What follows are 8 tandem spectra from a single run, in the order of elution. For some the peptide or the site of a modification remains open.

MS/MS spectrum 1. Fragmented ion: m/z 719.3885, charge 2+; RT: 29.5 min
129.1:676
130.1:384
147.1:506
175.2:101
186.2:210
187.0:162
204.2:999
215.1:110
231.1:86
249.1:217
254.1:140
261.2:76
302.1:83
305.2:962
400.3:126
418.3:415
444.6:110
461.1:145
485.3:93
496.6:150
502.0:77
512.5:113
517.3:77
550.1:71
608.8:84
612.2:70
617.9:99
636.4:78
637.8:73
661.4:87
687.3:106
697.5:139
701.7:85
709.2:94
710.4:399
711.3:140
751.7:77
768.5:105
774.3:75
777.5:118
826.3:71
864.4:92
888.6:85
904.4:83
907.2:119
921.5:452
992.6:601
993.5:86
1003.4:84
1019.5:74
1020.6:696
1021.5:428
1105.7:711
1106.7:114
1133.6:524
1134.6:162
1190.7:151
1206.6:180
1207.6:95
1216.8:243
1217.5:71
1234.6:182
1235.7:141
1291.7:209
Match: ITNRYESGVLTGK
Posterior probability: 99%
Not ruled out: nothing close
Fragment annotation:
129.1 → y1-18
147.1 → y1
186.2 → y2-18
204.2 → y2
215.1 → b2
305.2 → y3
400.3 → y4-18
418.3 → y4
485.3 → b4
517.3 → y5
612.2 → y11^2
617.9 → b11^2
661.4 → y7
710.4 → precursor-18^2
777.5 → b6
864.4 → b7
904.4 → b8-17
921.5 → b8
1003.4 → b9-17
1020.6 → b9
1021.5 → b9 M+1
1133.6 → b10
1134.6 → b10 M+1
1206.6 → y11-17 or a11
1234.6 → b11
1235.7 → b11 M+1
1291.7 → b12

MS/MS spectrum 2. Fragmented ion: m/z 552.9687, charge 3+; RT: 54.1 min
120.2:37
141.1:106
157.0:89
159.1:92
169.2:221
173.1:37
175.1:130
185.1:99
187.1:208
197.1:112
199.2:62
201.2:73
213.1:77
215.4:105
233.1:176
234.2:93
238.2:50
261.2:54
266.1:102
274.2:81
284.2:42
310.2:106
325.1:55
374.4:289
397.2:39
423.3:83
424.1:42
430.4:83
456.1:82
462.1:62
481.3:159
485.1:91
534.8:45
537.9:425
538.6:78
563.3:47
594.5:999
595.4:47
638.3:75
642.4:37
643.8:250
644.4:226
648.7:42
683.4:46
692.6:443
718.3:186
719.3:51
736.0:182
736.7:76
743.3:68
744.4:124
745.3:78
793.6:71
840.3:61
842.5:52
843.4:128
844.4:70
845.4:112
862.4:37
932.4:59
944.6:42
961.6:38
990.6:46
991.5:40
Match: ADSPVLLVDTTDRVR
Posterior probability: 99%
Not ruled out: nothing close
Fragment annotation:
157.0 → y1-18
159.1 → a2
169.2 → b2-18
175.1 → y1
187.1 → b2
274.2 → y2
374.4 → y6^2
430.4 → y3
456.1 → b9^2 or y12-18^3
481.3 → y8^2
537.9 → y9^2
594.5 → y10^2
643.8 → y11^2
692.6 → y12^2 or b13^2
736.0 → y13^2
793.6 → y14^2
845.4 → y7-17
862.4 → y7
961.6 → y8

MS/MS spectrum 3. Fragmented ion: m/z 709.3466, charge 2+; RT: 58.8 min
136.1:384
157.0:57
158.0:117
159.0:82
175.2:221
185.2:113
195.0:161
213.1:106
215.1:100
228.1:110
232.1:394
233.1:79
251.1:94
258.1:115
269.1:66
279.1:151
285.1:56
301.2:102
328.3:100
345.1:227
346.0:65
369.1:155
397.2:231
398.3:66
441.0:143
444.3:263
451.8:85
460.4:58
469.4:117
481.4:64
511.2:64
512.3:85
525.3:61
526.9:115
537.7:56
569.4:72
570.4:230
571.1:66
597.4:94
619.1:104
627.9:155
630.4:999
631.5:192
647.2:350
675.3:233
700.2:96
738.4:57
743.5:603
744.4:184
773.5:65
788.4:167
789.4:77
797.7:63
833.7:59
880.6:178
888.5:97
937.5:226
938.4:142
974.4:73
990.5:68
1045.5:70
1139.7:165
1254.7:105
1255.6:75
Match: YDSDGHIWVLGR
Posterior probability: 99%
Not ruled out: nothing close
Fragment annotation:
175.2 → y1
215.1 → y2-17
232.1 → y2
251.1 → a2
279.1 → b2
328.3 → y3-17
345.1 → y3
441.0 → y7^2
444.3 → y4
469.4 → y8^2
526.9 → y9^2
570.4 → y10^2
627.9 → y11^2
630.4 → y5
631.5 → y5 M+1
675.3 → b6
700.2 → precursor-18^2
743.5 → y6
744.4 → y6 M+1
788.4 → b7
789.4 → b7 M+1
880.6 → y7
937.5 → y8
938.4 → y8 M+1
974.4 → b8
1045.5 → a9
1139.7 → y10
1254.7 → y11
1255.6 → y11 M+1

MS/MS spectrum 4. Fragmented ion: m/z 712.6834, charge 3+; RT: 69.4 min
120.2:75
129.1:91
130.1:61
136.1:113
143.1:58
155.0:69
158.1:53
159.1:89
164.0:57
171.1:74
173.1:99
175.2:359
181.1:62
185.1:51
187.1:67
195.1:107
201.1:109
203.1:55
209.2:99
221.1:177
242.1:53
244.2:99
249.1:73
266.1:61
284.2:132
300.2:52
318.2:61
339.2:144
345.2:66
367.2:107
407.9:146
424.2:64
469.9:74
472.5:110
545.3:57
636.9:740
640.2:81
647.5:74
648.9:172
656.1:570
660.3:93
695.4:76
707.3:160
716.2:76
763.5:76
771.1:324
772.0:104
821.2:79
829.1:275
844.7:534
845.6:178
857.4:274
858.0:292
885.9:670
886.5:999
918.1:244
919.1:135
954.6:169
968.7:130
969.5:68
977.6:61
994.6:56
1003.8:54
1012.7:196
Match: LSTFFDDGSVELLHERDR
Posterior probability: 90%
Not ruled out: nothing close
Fragment annotation:
120.2 → F immonium
158.1 → y1-17
173.1 → a2
175.2 → y1
201.1 → b2
284.2 → b3-18
656.1 → y11^2
695.4 → y5-17
771.1 → y13^2
844.7 → y14^2
918.1 → y15^2
968.7 → y16^2

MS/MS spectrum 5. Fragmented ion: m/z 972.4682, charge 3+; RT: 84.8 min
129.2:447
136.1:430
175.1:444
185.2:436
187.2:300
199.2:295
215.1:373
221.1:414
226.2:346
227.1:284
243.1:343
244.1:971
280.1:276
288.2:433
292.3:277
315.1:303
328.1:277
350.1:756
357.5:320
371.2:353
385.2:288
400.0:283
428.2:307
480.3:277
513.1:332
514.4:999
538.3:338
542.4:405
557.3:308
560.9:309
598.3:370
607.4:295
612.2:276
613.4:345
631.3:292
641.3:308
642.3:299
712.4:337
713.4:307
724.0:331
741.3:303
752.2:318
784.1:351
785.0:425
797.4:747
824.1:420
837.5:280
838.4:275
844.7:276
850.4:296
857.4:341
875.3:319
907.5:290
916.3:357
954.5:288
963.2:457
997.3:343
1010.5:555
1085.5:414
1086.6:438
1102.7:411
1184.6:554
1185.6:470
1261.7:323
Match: YGEYKYAINNSFGFGGHNVALAFGRY
Posterior probability: 90%
Not ruled out: nothing close
Fragment annotation:
136.1 → Y immonium
221.1 → b2
350.1 → b3
538.3 → y15^3
542.4 → y4
613.4 → y5
631.3 → y12^2
641.3 → b5
797.4 → y7
850.4 → y16^2
857.4 → b7-18
875.3 → b7
907.5 → y17^2
1010.5 → y9
1102.7 → b9
1261.7 → y12

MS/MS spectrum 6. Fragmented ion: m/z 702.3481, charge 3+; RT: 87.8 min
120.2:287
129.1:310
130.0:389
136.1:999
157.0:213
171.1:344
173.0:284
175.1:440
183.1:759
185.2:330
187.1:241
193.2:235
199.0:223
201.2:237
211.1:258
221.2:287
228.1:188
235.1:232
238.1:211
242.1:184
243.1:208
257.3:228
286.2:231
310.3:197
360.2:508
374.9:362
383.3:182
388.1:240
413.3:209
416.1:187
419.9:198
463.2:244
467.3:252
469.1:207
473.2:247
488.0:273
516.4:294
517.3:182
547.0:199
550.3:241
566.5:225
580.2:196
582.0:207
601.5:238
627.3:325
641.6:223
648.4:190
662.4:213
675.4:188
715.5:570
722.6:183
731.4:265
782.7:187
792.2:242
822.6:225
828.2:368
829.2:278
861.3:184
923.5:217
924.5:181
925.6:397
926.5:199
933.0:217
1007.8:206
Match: ATNTVNYSSELPLAQGVHFG
Posterior probability: 90%
Not ruled out: nothing close
Fragment annotation:
120.2 → F immonium
136.1 → Y immonium
173.0 → b2
360.2 → y3
388.1 → b4
516.4 → y5
582.0 → b11-18^2
601.5 → b6
715.5 → y7
722.6 → b14-18^2
731.4 → b14^2
925.6 → y9
926.5 → y9 M+1

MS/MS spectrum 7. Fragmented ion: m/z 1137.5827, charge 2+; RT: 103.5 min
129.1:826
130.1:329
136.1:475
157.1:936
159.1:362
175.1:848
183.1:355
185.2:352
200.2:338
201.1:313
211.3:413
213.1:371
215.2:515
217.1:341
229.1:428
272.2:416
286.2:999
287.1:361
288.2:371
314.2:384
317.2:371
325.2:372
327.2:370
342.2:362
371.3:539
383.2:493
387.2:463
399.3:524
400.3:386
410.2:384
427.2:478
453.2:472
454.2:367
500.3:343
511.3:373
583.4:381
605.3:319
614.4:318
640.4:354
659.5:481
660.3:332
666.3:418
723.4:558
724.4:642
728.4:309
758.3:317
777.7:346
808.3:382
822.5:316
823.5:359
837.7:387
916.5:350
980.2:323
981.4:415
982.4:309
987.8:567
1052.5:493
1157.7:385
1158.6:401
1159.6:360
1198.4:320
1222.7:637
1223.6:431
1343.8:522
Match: GVEITTGPLGQGLASAVGM(ox)AMAAR
Posterior probability: 50%
Not ruled out: GVEITTGPLGQGLASAVGMAM(ox)AAR (confidence 50%)
The peaks do not settle the modification site.
Fragment annotation (best match):
129.1 → a2
157.1 → b2
175.1 → y1
286.2 → b3
317.2 → y3
399.3 → b4
500.3 → b5
666.3 → y6
723.4 → y7
822.5 → y8
837.7 → y18^2

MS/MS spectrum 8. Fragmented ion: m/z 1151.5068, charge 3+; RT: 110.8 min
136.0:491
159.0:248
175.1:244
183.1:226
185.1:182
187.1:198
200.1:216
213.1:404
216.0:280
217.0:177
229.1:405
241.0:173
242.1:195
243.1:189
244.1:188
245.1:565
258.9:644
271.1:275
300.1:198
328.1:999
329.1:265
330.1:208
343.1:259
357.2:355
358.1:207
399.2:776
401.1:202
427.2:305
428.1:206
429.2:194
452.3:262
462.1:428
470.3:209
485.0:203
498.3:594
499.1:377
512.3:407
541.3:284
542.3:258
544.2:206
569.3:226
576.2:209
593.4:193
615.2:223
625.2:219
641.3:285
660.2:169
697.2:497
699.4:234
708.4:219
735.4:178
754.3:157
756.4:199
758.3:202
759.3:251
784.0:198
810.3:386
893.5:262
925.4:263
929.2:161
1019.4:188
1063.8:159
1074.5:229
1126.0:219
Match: LVDALEDSDDVQDVYTNMDIPDDVAAQLDEE
Posterior probability: 60%
Not ruled out: nothing close
Fragment annotation:
136.0 → Y immonium
185.1 → a2
213.1 → b2
300.1 → a3
328.1 → b3
399.2 → b4
512.3 → b5
615.2 → y5-18
641.3 → b6
756.4 → b7
758.3 → y7-17

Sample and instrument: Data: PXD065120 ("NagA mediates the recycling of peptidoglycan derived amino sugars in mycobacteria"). The biological material was derived from Mycolicibacterium smegmatis. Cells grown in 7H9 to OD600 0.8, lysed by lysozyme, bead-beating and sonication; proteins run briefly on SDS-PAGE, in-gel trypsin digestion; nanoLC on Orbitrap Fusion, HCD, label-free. The sample: material: whole cells; medium: Middlebrook 7H9; time: mid-exponential phase (OD600 0.8); genotype: nagA deletion mutant. The sample was digested using trypsin. Instrument | Orbitrap Fusion. Expect fragment mass errors of up to 0.5 m/z.